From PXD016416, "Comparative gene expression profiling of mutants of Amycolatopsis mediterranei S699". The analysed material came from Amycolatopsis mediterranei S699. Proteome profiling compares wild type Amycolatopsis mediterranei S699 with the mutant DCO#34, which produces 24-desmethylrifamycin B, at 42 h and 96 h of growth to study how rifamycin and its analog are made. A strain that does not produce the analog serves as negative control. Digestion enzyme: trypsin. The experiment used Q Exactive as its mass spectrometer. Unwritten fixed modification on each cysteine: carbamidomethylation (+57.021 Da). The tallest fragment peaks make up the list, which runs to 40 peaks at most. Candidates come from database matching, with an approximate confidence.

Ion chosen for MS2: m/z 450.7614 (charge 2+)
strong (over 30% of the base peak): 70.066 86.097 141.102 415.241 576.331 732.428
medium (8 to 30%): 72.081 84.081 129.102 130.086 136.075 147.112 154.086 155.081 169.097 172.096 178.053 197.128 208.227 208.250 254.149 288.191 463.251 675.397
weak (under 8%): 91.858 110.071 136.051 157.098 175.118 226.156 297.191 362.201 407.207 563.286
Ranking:
1. APGVLTGSAK | very strong, 99%
Elemental formula: C39H69N11O13; Theoretical neutral mass: 899.5076 Da; Error: +0.7 ppm; Matched intensity: 77%; Cleavages seen: 7 of 9; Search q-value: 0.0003; Neutral mass: 899.508 Da; Residues the ladder does not order: G7-A9
Identified fragments: {"70.07": "P immonium", "72.08": "V immonium", "84.08": "K-NH3 immonium", "86.10": "L/I immonium", "129.10": "y1-H2O", "130.09": "y1-NH3", "141.10": "a2", "147.11": "y1", "155.08": "internal PG", "157.10": "internal GV", "169.10": "b2", "254.15": "internal PGV", "362.20": "y4", "415.24": "y9^2", "463.25": "y5", "576.33": "y6", "675.40": "y7", "732.43": "y8"}